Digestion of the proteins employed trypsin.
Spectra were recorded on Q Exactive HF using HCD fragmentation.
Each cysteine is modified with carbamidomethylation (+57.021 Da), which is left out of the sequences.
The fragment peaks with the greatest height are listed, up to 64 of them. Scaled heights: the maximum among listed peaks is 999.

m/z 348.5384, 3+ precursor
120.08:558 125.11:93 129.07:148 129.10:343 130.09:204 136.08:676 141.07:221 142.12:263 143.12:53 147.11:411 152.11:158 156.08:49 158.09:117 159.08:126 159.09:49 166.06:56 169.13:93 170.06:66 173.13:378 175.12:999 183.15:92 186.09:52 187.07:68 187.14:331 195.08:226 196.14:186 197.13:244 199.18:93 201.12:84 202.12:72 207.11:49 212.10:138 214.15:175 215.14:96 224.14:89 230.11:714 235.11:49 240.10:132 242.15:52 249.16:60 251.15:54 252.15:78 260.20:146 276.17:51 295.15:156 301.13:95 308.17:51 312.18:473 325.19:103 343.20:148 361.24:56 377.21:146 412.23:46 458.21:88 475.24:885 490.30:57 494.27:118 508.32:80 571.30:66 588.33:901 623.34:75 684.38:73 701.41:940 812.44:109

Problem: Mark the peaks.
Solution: 175.12 -> y1, 312.18 -> y2, 475.24 -> y3, 588.33 -> y4, 701.41 -> y5, 215.14 -> b2, 343.20 -> b3, 158.09 -> y1-17, 295.15 -> y2-17, 458.21 -> y3-17, 571.30 -> y4-17, 684.38 -> y5-17, 812.44 -> y6-17, 197.13 -> b2-18, 325.19 -> b3-18, 187.14 -> a2, 202.12 -> int(TQ-28), 212.10 -> int(TQ-18), 214.15 -> int(QL-28), 230.11 -> int(TQ), 242.15 -> int(QL), 301.13 -> int(YH), 136.08 -> imm(Y)

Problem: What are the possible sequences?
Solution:
1. LTQLLYHR: 0.99

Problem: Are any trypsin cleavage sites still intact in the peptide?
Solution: No, none.